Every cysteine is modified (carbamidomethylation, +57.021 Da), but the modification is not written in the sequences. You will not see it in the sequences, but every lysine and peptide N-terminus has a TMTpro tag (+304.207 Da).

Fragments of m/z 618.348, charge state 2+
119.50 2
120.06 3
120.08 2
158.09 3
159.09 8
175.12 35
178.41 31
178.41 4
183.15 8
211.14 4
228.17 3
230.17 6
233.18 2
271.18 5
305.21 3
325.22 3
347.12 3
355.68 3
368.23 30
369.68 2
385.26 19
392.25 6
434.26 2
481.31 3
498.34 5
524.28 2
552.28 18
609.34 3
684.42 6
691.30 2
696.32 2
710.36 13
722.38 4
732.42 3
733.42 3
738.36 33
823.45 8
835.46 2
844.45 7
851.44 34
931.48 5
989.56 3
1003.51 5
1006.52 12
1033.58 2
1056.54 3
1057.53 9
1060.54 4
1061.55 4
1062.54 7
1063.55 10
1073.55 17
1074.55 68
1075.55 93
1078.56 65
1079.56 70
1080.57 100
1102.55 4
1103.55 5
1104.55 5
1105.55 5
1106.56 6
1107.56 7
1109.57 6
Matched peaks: 158.09 (y1-NH3), 159.09 (immonium W), 175.12 (y1), 271.18 (y2-NH3), 305.21 (cleaved tag), 368.23 (y3-NH3), 385.26 (y3), 392.25 (b1), 481.31 (y4-NH3), 498.34 (y4), 524.28 (a2), 552.28 (b2), 609.34 (prec-H2O^2), 684.42 (y5), 710.36 (a3), 738.36 (b3), 823.45 (a4), 844.45 (y6), 851.44 (b4)
Putative IDs:
1) SCWLPLR [99%]
Intensity explained: 28%
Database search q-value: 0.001
Protein's organism: Homo sapiens

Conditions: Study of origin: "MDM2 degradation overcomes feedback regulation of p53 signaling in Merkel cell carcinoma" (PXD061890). The material is from Homo sapiens. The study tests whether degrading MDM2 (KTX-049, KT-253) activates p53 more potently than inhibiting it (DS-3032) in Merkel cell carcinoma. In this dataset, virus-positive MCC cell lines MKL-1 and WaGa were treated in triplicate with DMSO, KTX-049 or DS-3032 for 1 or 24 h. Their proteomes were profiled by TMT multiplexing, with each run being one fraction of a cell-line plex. Protein digestion was performed with trypsin. How were the spectra acquired? On Orbitrap Fusion Lumos, using HCD.